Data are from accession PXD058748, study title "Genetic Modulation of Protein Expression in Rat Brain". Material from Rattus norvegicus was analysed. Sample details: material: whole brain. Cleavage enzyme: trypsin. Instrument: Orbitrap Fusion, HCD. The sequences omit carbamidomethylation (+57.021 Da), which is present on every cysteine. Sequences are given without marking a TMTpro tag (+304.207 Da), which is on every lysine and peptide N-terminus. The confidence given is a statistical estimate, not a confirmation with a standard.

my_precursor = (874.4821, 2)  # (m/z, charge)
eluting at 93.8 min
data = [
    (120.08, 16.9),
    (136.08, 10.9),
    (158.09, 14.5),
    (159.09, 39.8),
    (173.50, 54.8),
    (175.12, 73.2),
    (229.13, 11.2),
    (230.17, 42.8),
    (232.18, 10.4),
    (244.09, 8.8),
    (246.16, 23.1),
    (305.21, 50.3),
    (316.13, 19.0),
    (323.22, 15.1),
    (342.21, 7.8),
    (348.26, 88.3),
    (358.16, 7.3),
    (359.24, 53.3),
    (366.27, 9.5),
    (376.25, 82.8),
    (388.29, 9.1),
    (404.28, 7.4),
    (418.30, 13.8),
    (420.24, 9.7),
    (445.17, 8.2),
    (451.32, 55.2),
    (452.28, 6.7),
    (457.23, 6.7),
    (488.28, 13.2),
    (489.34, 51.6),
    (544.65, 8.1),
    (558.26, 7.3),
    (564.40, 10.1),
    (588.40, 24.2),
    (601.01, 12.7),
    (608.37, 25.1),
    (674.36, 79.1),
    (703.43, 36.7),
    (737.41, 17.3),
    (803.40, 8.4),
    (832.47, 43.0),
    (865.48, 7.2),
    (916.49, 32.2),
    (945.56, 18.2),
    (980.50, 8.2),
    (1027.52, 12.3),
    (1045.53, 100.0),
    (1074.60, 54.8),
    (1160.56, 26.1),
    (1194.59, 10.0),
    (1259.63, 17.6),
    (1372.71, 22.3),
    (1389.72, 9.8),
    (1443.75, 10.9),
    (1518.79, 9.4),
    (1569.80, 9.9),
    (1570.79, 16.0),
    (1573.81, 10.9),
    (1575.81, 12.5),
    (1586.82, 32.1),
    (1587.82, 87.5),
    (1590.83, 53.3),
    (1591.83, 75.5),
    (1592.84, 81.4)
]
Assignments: 1045.53 y8; 348.26 a1; 376.25 b1; 674.36 y5; 175.12 y1; 1074.60 b7; 359.24 y3; 489.34 b2; 305.21 whole tag; 832.47 b5; 159.09 immonium W; 703.43 b4; 916.49 y7; 1160.56 y9; 588.40 b3; 246.16 y2; 1372.71 y11; 316.13 int(EW); 945.56 b6; 1259.63 y10; 158.09 y1-NH3; 488.28 y4; 1027.52 y8-H2O; 229.13 y2-NH3; 1389.72 b9; 803.40 y6; 445.17 int(EWE); 342.21 y3-NH3; 358.16 int(DEL); 558.26 int(ELEW); 865.48 precursor-H2O²⁺; 457.23 int(LVDE)
Peptide call: ALVDELEWEIAR
Probability correct: 0.99
Also possible: none
Chemical formula: C73[13C]7H127N17[15N]2O24 | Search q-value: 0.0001 | From protein: Canopy FGF signaling regulator 2 (Cnpy2, F7F9V5) | Neutral mass: 1746.950 Da